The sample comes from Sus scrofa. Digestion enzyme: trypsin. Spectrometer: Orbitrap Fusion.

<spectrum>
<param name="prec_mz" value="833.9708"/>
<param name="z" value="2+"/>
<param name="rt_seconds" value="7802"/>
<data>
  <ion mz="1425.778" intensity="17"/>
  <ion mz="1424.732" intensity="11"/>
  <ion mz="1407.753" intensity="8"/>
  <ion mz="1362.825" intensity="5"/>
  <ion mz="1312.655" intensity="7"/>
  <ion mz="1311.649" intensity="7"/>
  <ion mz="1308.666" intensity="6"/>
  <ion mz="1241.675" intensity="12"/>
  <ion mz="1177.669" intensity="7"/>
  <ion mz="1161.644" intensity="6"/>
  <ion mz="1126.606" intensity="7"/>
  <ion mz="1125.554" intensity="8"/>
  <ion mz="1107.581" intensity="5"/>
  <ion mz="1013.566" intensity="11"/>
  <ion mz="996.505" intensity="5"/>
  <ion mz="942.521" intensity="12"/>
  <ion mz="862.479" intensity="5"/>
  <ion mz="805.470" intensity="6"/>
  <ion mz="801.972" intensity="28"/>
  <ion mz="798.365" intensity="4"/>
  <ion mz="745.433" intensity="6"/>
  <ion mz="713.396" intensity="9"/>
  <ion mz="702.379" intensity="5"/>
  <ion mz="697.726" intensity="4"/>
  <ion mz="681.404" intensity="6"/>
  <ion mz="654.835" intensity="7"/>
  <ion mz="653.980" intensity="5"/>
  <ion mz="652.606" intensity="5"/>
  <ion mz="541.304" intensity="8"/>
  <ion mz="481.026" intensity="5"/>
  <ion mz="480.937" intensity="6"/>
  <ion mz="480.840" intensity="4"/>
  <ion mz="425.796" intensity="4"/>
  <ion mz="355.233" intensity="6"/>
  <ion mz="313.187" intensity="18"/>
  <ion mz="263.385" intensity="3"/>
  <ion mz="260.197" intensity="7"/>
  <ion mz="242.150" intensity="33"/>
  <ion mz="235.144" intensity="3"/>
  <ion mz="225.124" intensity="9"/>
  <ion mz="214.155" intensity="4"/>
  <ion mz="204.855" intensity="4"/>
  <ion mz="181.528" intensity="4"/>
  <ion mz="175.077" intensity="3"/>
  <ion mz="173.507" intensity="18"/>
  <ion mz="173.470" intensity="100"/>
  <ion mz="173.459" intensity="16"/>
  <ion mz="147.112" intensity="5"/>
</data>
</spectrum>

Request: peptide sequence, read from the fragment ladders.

The precursor at m/z 833.9708, charge 2+, has a neutral mass of 1665.927 Da.

y ladder, starting at 19.018 for water plus a proton, read from the C-terminus:
y1 147.112: +128.094 = K
y2 260.197: +113.085 = L/I
y(n) 805.470: +545.273 = an unread stretch
y(n) 942.521: +137.051 = H
y(n) 1013.566: +71.045 = A
y(n) 1241.675: +228.109 = perhaps D + L/I, or E + V, or M + P (order unknown)
y(n) 1425.778: +184.103 = perhaps A + L/I, or P + S (order unknown)
End of the y ladder to MH+: 241.16 = perhaps L/I + Q (order unknown)

Starting from a proton (1.007), the b series reads from the N-terminus:
b2 242.150: +241.143 = perhaps L/I + Q (order unknown)
b3 313.187: +71.037 = A
b5 541.304: +228.117 = perhaps D + L/I, or E + V (order unknown)
b(n) 862.479: +321.175 = an unread stretch
b(n) 1161.644: +299.165 = perhaps L/I + W (order unknown)
b(n) 1308.666: +147.022 = M(+15.99)
b(n) 1407.753: +99.087 = V
(MH+ - H2O) less the final b ion: 241.17 = perhaps K + L/I (order unknown)

b 313.187 plus y 1241.675 differs from the neutral mass plus two protons by 113.08 = L/I
b 541.304 plus y 1241.675 differs from the neutral mass plus two protons by 115.04 = D
b 541.304 plus y 1013.566 differs from the neutral mass plus two protons by 113.07 = L/I

From these steps alone: {241.143}ALDLAH{299.165}M[Oxidation]VLK. Any L could be I.

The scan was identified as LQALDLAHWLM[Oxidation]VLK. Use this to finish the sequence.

241.143 = LQ (calculated 241.143)
299.165 = WL (calculated 299.163)
Whole peptide: calculated 1665.928 Da, measured 1665.927.

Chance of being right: 99%
Peak labels: y1 at 147.11, y2 at 260.20, y6 at 805.47, y7 at 942.52, y8 at 1013.57, y10 at 1241.68, y12 at 1425.78, y12²⁺ at 713.40, b2 at 242.15, b3 at 313.19, b5 at 541.30, b8 at 862.48, b10 at 1161.64, b11 at 1308.67, b11²⁺ at 654.84, b12 at 1407.75, y10-CH4SO at 1177.67, y12-CH4SO²⁺ at 681.40, b2-NH3 at 225.12, a2 at 214.16, prec-CH4SO²⁺ at 801.97